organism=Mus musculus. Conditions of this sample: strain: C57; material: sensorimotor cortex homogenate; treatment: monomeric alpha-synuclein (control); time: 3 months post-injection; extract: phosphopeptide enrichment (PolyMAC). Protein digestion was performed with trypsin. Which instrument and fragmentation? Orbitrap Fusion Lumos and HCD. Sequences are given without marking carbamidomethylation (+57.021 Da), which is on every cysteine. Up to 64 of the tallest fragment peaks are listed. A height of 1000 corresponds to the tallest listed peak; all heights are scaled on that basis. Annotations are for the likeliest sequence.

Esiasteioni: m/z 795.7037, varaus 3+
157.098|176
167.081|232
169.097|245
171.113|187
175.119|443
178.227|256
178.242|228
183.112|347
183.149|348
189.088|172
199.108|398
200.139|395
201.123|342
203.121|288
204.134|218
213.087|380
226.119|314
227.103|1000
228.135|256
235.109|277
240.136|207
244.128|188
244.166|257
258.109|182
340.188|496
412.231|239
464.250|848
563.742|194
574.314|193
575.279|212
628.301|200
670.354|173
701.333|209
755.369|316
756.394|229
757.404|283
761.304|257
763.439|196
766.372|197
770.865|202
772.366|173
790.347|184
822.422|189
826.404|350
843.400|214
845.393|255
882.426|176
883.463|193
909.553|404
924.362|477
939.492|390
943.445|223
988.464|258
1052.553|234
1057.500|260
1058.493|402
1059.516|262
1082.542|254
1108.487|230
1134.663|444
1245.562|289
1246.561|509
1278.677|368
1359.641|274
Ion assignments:
* 171.113 = b(2)
* 175.119 = y(1)
* 766.372 = y(16) 2+
* 822.422 = y(7)
* 843.400 = y(18) 2+
* 1245.562 = y(12)
Putative peptide: GLPWDMGPSGAAPPGDGYVQADAR
Confidence: probable
Formula: C104H153N29O34S
Calculated mass: 2384.0855 Da
Explained intensity: 8%
Protein's organism: Mus musculus
Observed mass: 2384.089 Da
Residues whose order the peaks leave open: G1-L2, P3-M6, G7-P8, S9-A12, P13-G17, Y18-A23